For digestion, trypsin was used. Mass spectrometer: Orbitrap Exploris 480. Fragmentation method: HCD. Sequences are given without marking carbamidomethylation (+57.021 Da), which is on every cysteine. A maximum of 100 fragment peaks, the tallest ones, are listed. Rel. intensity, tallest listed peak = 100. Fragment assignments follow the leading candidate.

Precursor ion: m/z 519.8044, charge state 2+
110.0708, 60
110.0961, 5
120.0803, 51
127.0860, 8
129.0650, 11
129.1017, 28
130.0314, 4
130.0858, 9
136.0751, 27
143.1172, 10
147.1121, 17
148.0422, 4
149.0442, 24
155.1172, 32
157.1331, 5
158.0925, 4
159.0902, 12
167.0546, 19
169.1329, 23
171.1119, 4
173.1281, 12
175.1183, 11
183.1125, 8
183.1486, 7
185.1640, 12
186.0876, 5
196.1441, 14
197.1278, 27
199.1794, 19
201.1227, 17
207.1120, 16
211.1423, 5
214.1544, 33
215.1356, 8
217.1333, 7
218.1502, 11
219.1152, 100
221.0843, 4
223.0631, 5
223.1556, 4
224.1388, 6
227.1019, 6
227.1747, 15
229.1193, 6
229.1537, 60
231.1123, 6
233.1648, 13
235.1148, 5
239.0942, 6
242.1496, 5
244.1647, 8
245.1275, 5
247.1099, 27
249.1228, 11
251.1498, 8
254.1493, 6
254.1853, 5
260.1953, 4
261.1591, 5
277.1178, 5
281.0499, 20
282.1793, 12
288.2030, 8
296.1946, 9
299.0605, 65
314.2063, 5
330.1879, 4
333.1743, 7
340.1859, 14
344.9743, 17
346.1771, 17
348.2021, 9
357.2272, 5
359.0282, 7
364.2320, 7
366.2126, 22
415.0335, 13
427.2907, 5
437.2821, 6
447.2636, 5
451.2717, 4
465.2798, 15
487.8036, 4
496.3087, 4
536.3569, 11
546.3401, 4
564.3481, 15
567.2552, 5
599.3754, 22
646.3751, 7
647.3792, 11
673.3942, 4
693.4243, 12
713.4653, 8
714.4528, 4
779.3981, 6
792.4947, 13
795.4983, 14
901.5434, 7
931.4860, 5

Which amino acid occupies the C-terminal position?
L/I, leucine or isoleucine.

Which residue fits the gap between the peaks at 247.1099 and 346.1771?
The distance between the peaks is 99.0672, which fits the residue mass of valine (V), 99.0684.

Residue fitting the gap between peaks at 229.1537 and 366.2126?
The match is histidine (H): gap 137.0589, residue mass 137.0589.

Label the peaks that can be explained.
y2	229.1537
y3	366.2126
y6	693.4243
y7	792.4947
b2	247.1099
b3	346.1771
b6	673.3942
y2-H2O	211.1423
y3-H2O	348.2021
y8-H2O++	437.2821
b2-CH4SO	183.1125
b3-CH4SO	282.1793
b5-CH4SO	496.3087
a2	219.1152
precursor-CH4SO++	487.8036
internal-VTL-H2O	296.1946
internal-VTL	314.2063
internal-LIH	364.2320
internal-VTLI	427.2907
internal-TLIH	465.2798
H immonium	110.0708

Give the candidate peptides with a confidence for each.
#1 M(+15.99)VVTLIHPI | fairly confident, 95%

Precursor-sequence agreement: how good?
The calculated m/z comes out at 519.8044, for an error of -0.1 ppm.

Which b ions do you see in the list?
b2, b3 and b6.

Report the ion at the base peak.
m/z 219.1152 represents a2, namely the first 2 residues (MV), charge 1+, minus CO.